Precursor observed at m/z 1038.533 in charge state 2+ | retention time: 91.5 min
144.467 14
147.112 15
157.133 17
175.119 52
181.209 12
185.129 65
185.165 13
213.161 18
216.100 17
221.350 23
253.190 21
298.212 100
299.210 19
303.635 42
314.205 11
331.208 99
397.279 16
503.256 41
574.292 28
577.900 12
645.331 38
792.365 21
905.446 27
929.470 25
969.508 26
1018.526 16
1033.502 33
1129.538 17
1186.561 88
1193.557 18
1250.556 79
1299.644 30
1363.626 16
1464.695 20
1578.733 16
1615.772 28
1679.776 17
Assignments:
175.12 → y1 +R
331.21 → y3 +GV
503.26 → y5 +GD
574.29 → y6 +A
645.33 → y7 +A
792.37 → y8 +M[Oxidation]
905.45 → y9 +L
1033.50 → y11 +GA
1250.56 → y13 +GC[Carbamidomethyl]
1363.63 → y14 +L
1464.70 → y15 +T
1578.73 → y16 +N
1679.78 → y17 +T
185.13 → b2 +AL
298.21 → b3 +L
397.28 → b4 +V
969.51 → y11-64
1129.54 → y12-64
1186.56 → y13-64
1299.64 → y14-64
1615.77 → y17-64
157.13 → a2
185.17 → int. LV-28
213.16 → int. LV
314.21 → int. LVT
Best hit: ALLVTNTLGC[Carbamidomethyl]GALM[Oxidation]AAGDGVR (confidence 99%)
Mods: carbamidomethylation on C10 and oxidation on M14 | Calculated monoisotopic mass: 2075.0503 Da | Backbone bonds with an ion: 15 of 20 | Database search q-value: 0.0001 | Organism: Homo sapiens | Observed mass: 2075.051 Da | Stretches of unproven order: A1-L2, G9-C10, G11-A12, G17-D18, G19-V20

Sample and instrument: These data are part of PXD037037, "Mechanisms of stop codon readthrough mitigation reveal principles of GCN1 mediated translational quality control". Organisms in this study: Caenorhabditis elegans and Homo sapiens. The protease here was trypsin. Instrument = Q Exactive HF; fragmentation = HCD.